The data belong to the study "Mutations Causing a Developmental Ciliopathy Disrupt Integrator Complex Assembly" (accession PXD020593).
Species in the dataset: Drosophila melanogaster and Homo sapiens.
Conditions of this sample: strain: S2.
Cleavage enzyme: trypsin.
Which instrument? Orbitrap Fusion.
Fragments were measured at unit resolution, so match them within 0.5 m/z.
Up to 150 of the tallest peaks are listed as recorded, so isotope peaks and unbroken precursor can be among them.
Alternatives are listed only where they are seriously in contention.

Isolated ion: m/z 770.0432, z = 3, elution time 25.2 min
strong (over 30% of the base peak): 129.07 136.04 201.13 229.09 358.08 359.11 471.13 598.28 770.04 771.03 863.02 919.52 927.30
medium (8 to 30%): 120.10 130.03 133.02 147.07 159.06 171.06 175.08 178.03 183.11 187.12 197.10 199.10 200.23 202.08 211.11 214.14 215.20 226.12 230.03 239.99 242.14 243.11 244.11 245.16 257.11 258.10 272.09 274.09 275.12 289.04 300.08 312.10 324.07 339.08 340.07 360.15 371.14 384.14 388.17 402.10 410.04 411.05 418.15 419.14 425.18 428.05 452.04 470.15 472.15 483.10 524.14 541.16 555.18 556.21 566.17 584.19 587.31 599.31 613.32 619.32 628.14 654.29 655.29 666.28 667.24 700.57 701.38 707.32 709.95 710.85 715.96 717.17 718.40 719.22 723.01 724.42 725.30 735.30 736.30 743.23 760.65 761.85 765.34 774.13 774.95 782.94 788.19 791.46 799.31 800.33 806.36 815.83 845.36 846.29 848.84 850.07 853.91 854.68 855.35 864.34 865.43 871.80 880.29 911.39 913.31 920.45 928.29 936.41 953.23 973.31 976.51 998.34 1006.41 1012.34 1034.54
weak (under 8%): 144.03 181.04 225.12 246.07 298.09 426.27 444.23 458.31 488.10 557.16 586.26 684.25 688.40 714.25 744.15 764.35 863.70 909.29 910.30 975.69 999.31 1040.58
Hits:
- DIEILC[+57.0215]QEADDAEAHPIIQK 99%
Elemental formula: C98H158N26O36S | Precursor error: +1.1 ppm | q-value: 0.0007 | Measured neutral mass: 2307.108 Da | Stretches of unproven order: D1-I2, Q7-E8, A9-D11, A12-E13, P16-I17
Assigned peaks: 201.13 -> a2, 358.08 -> b3, 229.09 -> b2, 598.28 -> y5, 919.52 -> y16(2+), 863.02 -> y15(2+), 471.13 -> b4, 129.07 -> y1-18, 359.11 -> b3 13C, 599.31 -> y5 13C, 388.17 -> y3, 147.07 -> y1, 275.12 -> y2, 806.36 -> y7, 654.29 -> y12(2+), 782.94 -> y14(2+), 735.30 -> y6, 472.15 -> b4 13C, 1006.41 -> y9, 584.19 -> b5, 1040.58 -> y18(2+)